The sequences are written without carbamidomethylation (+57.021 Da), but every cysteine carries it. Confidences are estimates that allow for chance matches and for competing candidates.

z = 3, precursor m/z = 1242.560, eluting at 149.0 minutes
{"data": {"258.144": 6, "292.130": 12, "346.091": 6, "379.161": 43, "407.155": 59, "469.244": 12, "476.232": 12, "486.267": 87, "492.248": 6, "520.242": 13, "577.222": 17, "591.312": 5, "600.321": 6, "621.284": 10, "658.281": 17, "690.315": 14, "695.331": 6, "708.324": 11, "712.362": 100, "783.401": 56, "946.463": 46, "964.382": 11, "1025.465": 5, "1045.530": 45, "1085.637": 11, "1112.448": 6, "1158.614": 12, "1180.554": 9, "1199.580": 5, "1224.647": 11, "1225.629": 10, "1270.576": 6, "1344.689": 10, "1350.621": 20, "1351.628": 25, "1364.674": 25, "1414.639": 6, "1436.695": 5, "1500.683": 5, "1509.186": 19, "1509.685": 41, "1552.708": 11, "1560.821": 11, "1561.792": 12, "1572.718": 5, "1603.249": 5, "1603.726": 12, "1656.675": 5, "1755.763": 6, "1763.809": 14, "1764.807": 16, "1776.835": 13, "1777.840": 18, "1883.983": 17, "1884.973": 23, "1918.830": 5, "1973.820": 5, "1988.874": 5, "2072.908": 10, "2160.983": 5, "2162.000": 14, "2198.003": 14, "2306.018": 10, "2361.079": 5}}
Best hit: DAGYITSPGYPQDYPSHQNCEWIVYAPEPNQK selected as M+1
Est. probability: 85%
Chemical formula: C167H234N42O54S
Monoisotopic mass: 3723.6576 Da
Matched intensity: 64%
Cleavages seen: 13 of 31
Protein match: Neuropilin-2 (NRP2, O60462)
Position in protein: 36-67
Observed mass: 3724.658 Da (M+1 peak)
Order not shown by the fragments: D1-Y4, P8-Y10, P11-D13, Y14-E21, P27-E28, P29-K32
Peak assignments:
258.144 → y2-NH3
292.130 → internal AGY
379.161 → a4
407.155 → b4
469.244 → y4-NH3
486.267 → y4
492.248 → a5
520.242 → b5
621.284 → b6
658.281 → internal PGYPQD
690.315 → b7-H2O
695.331 → y6-NH3
708.324 → b7
712.362 → y6
783.401 → y7
946.463 → y8
1025.465 → b10
1045.530 → y9
1158.614 → y10
1180.554 → y19 2+
1344.689 → y11
1350.621 → y22 2+
1500.683 → y25-NH3 2+
1509.186 → y25 2+
1509.685 → y25 2+ 13C
1552.708 → y26 2+
1603.249 → y27 2+

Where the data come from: The analysed material came from Homo sapiens. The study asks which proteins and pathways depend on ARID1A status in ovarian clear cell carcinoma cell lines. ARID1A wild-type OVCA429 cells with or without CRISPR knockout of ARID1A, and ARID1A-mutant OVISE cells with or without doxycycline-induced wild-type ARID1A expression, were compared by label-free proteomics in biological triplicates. Sample conditions: strain: OVISE; material: cultured cells; genotype: ARID1A mutant with tet-inducible wild-type ARID1A; treatment: vehicle (DMSO); time: 96 h; medium: RPMI 1640 with 10% fetal calf serum. Digested with trypsin. Spectra were acquired by HCD fragmentation.